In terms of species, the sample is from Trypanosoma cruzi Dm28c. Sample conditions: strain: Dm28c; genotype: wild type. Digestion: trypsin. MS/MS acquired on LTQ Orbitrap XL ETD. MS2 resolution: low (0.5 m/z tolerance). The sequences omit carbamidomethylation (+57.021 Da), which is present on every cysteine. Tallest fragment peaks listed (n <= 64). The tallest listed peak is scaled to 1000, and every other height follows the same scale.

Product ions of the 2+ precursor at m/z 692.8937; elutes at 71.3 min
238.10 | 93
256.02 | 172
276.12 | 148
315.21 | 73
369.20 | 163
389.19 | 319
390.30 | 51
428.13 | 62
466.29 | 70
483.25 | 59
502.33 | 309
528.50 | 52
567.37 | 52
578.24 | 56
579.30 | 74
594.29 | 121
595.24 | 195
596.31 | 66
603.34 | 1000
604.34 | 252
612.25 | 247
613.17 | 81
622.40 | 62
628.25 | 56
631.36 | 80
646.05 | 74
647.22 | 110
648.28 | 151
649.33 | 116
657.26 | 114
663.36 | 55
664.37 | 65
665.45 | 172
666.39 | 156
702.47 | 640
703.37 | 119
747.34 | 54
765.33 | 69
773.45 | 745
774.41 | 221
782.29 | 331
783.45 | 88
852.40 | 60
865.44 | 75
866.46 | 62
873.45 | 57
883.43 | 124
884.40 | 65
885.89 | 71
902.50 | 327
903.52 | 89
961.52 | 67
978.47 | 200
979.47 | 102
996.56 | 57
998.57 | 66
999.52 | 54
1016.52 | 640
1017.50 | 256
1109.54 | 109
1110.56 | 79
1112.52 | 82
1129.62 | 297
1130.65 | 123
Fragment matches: b2-H2O+ 238.10 | b2+ 256.02 | y2+ 276.12 | b3+ 369.20 | y3+ 389.19 | y3+ isotope 390.30 | b4-NH3+ 466.29 | b4+ 483.25 | y4+ 502.33 | b5-H2O+ 594.29 | b5-NH3+ 595.24 | b5-NH3+ isotope 596.31 | y5+ 603.34 | y5+ isotope 604.34 | b5+ 612.25 | b5+ isotope 613.17 | y11++ 622.40 | y6+ 702.47 | y6+ isotope 703.37 | b7-NH3+ 765.33 | y7+ 773.45 | y7+ isotope 774.41 | b7+ 782.29 | b7+ isotope 783.45 | b8-H2O+ 865.44 | b8+ 883.43 | y8+ 902.50 | y8+ isotope 903.52 | b9-H2O+ 978.47 | b9+ 996.56 | y9-H2O+ 998.57 | y9+ 1016.52 | y9+ isotope 1017.50 | b10+ 1109.54 | b10+ isotope 1110.56 | y10-NH3+ 1112.52 | y10+ 1129.62 | y10+ isotope 1130.65
Rank 1: [+42.0106]-VNINEAVTLLTR
How sure: 65%
Competing matches: other - 35%
Precursor neutral mass: 1383.773 Da